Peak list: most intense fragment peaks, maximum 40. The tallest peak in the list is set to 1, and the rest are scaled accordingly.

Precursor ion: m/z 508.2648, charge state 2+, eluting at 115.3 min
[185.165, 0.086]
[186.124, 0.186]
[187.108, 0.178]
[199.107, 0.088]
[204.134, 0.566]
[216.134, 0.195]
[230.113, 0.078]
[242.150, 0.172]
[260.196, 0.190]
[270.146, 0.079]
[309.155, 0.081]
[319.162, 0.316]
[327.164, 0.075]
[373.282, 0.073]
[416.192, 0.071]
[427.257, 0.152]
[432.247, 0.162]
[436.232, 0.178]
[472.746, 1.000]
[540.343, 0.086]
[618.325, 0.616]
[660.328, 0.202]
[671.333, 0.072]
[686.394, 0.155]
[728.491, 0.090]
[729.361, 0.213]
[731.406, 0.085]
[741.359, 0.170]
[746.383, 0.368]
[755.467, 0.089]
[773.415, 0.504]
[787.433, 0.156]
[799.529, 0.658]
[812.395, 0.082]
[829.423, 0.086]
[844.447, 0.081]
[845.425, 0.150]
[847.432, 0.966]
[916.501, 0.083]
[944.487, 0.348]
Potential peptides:
1. APTQWLDGK, almost certain, 99%
Mods: none; Calculated monoisotopic mass: 1014.5134 Da; Precursor mass error: +1.6 ppm; Share of listed intensity explained: 64%; Bonds covered: 7 of 8; Precursor neutral mass: 1014.515 Da
Peak assignments:
| m/z | ion |
|---|---|
| 186.124 | y2-H2O |
| 187.108 | y2-NH3 |
| 199.107 | internal PT |
| 204.134 | y2 |
| 230.113 | internal TQ |
| 242.150 | a3 |
| 270.146 | b3 |
| 309.155 | internal PTQ-H2O |
| 319.162 | y3 |
| 327.164 | internal PTQ |
| 416.192 | internal TQW |
| 432.247 | y4 |
| 472.746 | y8(2+) |
| 618.325 | y5 |
| 729.361 | y6-NH3 |
| 741.359 | internal PTQWLD |
| 746.383 | y6 |
| 812.395 | b7 |
| 829.423 | y7-H2O |
| 847.432 | y7 |
| 944.487 | y8 |

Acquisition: The specimen is from Homo sapiens. Sample conditions: material: cell lysate tryptic digest; method: 1D RP UHPLC-MS/MS, 600 min gradient. Fragmentation was done with HCD.